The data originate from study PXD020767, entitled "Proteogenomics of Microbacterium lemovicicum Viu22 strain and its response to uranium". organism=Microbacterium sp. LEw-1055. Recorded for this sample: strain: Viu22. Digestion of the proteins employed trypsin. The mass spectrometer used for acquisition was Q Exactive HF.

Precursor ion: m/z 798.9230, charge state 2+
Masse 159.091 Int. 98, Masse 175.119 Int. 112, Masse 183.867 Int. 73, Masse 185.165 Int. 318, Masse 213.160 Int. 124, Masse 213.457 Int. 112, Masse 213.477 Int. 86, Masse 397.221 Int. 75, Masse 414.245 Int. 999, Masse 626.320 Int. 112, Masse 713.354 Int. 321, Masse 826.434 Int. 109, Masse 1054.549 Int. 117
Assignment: LVGSWDLLSPDPAAR
Match probability: 0.99
Modifications: none
Chemical formula: C72H113N19O22
Monoisotopic mass: 1595.8308 Da
Explained intensity: 90%
Bond coverage: 7 of 14
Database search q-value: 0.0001
Precursor neutral mass: 1595.831 Da
Order not shown by the fragments: L1-V2, G3-W5, D6-L7, P10-D11, P12-A14
Peak annotations:
  159.091 imm. W
  175.119 y1
  185.165 a2
  213.160 b2
  397.221 y4-NH3
  414.245 y4
  626.320 y6
  713.354 y7
  826.434 y8
  1054.549 y10